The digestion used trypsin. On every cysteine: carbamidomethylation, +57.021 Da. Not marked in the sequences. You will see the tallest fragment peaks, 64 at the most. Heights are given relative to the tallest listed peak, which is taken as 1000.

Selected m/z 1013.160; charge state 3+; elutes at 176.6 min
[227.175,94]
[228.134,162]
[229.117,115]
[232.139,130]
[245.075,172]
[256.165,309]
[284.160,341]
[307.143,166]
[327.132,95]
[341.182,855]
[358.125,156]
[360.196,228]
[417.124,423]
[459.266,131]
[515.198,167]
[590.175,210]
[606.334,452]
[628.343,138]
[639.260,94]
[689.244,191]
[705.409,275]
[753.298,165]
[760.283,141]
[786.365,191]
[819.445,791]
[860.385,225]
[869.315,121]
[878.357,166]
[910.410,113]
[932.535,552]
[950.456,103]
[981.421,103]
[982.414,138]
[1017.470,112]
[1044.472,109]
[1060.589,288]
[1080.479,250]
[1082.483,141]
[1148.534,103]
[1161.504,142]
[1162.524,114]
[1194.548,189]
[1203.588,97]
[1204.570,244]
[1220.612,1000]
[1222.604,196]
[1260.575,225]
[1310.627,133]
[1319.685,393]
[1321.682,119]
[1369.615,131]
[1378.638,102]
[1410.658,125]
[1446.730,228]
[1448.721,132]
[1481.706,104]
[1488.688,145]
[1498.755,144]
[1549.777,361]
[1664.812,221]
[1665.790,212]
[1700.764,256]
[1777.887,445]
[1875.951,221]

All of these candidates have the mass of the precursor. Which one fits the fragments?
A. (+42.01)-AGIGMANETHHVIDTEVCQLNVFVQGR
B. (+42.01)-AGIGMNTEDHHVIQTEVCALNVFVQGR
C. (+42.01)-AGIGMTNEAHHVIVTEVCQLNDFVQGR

Pick A, (+42.01)-AGIGMANETHHVIDTEVCQLNVFVQGR.

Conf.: confident
Peak annotations: 232.139 (y2 +GR), 360.196 (y3 +Q), 459.266 (y4 +V), 606.334 (y5 +F), 705.409 (y6 +V), 819.445 (y7 +N), 932.535 (y8 +L), 1060.589 (y9 +Q), 1220.612 (y10 +C), 1319.685 (y11 +V), 1448.721 (y12 +E), 1549.777 (y13 +T), 1664.812 (y14 +D), 1777.887 (y15 +I), 284.160 (b3 +(+42.01)-AGI), 341.182 (b4 +G), 1161.504 (b11), 1260.575 (b12 +V), 1488.688 (b14 +ID), 1203.588 (y10-NH3), 786.365 (b15-H2O^2+), 1700.764 (b16-H2O), 1044.472 (b19-H2O^2+), 256.165 (a3), 228.134 (int LN), 229.117 (int ID)